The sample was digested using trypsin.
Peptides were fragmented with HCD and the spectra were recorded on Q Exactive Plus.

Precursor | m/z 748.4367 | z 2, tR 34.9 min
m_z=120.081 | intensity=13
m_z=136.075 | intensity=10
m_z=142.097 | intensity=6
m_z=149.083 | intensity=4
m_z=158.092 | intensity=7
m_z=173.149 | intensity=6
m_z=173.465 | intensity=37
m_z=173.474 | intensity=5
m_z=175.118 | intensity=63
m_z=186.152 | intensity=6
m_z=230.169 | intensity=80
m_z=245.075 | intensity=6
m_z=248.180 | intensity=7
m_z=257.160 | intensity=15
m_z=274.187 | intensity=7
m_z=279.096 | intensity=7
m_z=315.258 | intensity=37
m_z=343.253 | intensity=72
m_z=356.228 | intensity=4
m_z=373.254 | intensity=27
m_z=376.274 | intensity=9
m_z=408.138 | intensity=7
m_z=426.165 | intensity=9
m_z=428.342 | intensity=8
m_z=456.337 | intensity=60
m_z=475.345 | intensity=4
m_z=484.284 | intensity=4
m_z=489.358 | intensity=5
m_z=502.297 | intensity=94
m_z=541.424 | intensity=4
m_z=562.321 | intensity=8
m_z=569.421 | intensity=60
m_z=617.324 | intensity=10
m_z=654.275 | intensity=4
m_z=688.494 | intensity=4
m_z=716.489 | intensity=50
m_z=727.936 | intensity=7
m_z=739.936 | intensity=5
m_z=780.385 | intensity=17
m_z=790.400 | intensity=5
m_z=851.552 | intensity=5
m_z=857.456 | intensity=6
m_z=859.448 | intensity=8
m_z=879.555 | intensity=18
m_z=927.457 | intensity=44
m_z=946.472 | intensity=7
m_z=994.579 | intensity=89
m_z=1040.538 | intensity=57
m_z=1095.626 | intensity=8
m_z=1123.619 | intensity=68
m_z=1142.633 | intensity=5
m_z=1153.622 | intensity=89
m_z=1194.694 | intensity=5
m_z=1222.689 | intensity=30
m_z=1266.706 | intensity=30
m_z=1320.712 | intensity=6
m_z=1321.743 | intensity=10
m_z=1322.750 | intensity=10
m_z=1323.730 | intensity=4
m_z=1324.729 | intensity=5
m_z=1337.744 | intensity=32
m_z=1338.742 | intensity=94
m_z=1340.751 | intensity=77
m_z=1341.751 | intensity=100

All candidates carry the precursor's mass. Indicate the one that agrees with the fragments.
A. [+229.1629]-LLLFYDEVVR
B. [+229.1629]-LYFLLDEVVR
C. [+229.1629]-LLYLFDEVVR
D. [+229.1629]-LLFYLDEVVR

Answer: A

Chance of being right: 0.99
Identified fragments:
m/z 120.081: immonium F
m/z 136.075: immonium Y
m/z 158.092: y1-NH3
m/z 175.118: y1
m/z 230.169: whole tag
m/z 245.075: internal DE
m/z 257.160: y2-NH3
m/z 274.187: y2
m/z 279.096: internal YD
m/z 315.258: a1
m/z 343.253: b1
m/z 356.228: y3-NH3
m/z 373.254: y3
m/z 408.138: internal YDE
m/z 426.165: internal FYD
m/z 428.342: a2
m/z 456.337: b2
m/z 484.284: y4-H2O
m/z 502.297: y4
m/z 541.424: a3
m/z 569.421: b3
m/z 617.324: y5
m/z 688.494: a4
m/z 716.489: b4
m/z 780.385: y6
m/z 851.552: a5
m/z 879.555: b5
m/z 927.457: y7
m/z 994.579: b6
m/z 1040.538: y8
m/z 1095.626: a7
m/z 1123.619: b7
m/z 1153.622: y9
m/z 1194.694: a8
m/z 1222.689: b8